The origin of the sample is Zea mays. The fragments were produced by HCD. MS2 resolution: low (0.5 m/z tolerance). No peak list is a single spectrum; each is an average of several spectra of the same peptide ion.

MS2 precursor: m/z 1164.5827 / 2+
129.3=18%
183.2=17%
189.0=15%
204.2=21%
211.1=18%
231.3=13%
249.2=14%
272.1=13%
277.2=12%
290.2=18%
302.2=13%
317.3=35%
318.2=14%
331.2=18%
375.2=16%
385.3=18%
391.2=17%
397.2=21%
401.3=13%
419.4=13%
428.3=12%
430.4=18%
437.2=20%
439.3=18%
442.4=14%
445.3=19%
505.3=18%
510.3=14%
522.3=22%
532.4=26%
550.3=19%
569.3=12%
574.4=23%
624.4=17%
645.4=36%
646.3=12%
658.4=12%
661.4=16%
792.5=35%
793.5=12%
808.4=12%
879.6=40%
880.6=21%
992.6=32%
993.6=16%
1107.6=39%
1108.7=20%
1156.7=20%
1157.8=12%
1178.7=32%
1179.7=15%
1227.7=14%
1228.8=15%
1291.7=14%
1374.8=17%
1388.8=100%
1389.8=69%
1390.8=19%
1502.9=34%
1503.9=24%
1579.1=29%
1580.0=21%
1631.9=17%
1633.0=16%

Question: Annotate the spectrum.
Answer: y2 (204.2), y3 (317.3), y4 (445.3), y5 (574.4), y6 (645.4), y7 (792.5), y8 (879.6), y9 (992.6), y10 (1107.6), y11 (1178.7), y12 (1291.7), y13 (1388.8), y14 (1502.9), y15 (1631.9), b2 (249.2), b4 (437.2), b5 (550.3), y4-NH3 (428.3), b4-H2O (419.4), b5-H2O (532.4), b7-H2O (808.4), a5 (522.3), y6 iso1 (646.3), y7 iso1 (793.5), y8 iso1 (880.6), y9 iso1 (993.6), y10 iso1 (1108.7), y11 iso1 (1179.7), y13 iso1 (1389.8), y14 iso1 (1503.9), y15 iso1 (1633.0)

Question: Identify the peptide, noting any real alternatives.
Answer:
  FTMGLFENPLADLSFAEQLGK	0.99

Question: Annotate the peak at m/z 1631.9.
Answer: The peak at m/z 1631.9 is y15: the last 15 residues (ENPLADLSFAEQLGK), charge 1+.

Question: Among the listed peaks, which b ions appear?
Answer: b2, b4 and b5.

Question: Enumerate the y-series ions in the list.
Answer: y2, y3, y4, y5, y6, y7, y8, y9, y10, y11, y12, y13, y14 and y15.